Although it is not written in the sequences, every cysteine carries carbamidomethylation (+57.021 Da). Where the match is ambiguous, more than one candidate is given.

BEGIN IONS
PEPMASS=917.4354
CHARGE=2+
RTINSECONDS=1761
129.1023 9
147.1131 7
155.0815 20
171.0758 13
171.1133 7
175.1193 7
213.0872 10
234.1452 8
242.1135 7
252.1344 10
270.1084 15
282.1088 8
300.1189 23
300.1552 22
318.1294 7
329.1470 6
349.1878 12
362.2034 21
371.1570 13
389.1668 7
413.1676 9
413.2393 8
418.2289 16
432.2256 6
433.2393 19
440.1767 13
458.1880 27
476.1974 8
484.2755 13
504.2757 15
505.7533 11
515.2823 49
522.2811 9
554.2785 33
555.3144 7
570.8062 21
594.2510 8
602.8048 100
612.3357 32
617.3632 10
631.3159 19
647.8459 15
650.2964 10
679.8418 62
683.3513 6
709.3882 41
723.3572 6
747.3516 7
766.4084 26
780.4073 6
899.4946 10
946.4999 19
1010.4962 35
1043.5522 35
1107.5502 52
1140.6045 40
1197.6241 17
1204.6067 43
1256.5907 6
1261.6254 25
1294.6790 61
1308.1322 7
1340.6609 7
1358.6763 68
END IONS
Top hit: ASETSPGPPPM(ox)GPPPPSSK
Confidence: 0.99
Lower-ranked matches: n/a
Cleavages seen: 13 of 18
Protein: Steroid receptor RNA activator 1 (SRA1, Q9HD15)
Protein positions: 53-71
Order not fixed by the main ion series: A1-T4, P10-M11, P16-S17
Peak identities:
y1-18 129.1023
y1 147.1131
int. PG 155.0815
y2 234.1452
int. SPG 242.1135
int. PGP 252.1344
b3-18 270.1084
int. SET-18 300.1189
int. SET 318.1294
int. PGPP 349.1878
b4-18 371.1570
b4 389.1668
y4 418.2289
b5-18 458.1880
b5 476.1974
y10^2+ 505.7533
y5 515.2823
y11-64^2+ 522.2811
y11^2+ 554.2785
y12-64^2+ 570.8062
y12^2+ 602.8048
y6 612.3357
y13^2+ 631.3159
y14-64^2+ 647.8459
y14^2+ 679.8418
y7 709.3882
y15^2+ 723.3572
y8 766.4084
y10-64 946.4999
y10 1010.4962
y11-64 1043.5522
y11 1107.5502
y12-64 1140.6045
y13-64 1197.6241
y12 1204.6067
y13 1261.6254
y14-64 1294.6790
y14-18 1340.6609
y14 1358.6763

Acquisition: Species sampled: Homo sapiens. The sample: clinical group: histologically normal; time: fetal; material: gut; extract: basic reversed-phase peptide fractionation; method: basic reversed-phase fractionation, LTQ Orbitrap Elite; fraction: 18. Fragmentation by HCD.